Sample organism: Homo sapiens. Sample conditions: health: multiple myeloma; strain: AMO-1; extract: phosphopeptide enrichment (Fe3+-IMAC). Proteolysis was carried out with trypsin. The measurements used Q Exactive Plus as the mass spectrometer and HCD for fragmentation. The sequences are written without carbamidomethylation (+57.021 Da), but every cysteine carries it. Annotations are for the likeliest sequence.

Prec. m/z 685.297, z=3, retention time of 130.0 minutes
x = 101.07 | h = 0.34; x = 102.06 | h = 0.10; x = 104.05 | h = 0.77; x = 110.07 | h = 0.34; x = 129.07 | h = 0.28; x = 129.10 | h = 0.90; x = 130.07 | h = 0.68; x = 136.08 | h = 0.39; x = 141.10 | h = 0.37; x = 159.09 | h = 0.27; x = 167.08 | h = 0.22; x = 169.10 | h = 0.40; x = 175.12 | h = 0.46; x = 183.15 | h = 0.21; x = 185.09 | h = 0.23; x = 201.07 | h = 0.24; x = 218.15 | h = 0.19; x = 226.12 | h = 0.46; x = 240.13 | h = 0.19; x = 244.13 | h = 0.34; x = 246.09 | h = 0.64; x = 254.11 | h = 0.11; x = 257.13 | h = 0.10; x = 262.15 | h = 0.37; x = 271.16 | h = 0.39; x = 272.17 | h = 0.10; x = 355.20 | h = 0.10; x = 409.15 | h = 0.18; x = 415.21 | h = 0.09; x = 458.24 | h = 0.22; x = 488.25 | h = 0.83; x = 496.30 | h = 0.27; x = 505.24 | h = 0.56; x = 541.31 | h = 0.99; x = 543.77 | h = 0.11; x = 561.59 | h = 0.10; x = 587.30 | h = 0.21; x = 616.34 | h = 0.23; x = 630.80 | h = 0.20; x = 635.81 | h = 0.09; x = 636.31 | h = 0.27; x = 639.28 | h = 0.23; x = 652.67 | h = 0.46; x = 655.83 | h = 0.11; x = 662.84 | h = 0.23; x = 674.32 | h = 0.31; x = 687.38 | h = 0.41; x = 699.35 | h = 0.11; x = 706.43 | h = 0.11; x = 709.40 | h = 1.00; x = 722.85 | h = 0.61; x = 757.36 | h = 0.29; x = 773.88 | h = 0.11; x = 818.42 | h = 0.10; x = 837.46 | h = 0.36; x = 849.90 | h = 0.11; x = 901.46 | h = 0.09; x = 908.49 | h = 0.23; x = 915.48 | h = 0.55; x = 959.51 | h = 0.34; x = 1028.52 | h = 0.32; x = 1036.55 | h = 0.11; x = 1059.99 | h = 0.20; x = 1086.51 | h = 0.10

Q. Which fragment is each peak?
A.
| m/z | ion |
|---|---|
| 175.12 | y1 |
| 262.15 | y2 |
| 488.25 | y4 |
| 616.34 | y5 |
| 687.38 | y6 |
| 818.42 | y7 |
| 915.48 | y8 |
| 458.24 | y8++ |
| 543.77 | y10++ |
| 630.80 | y12++ |
| 674.32 | y13++ |
| 722.85 | y14++ |
| 129.07 | b2 |
| 257.13 | b4 |
| 757.36 | y15-H3PO4++ |
| 101.07 | a2 |
| 102.06 | E immonium |
| 104.05 | M immonium |
| 159.09 | W immonium |

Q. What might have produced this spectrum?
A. GAAGWS(+79.97)PSSSGNPMAKPESR [high]

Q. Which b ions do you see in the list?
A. b2 and b4.

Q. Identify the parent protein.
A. Peroxynitrite isomerase THAP4 (THAP4, Q8WY91), residues 123 to 142.

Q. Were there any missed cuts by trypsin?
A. There are none.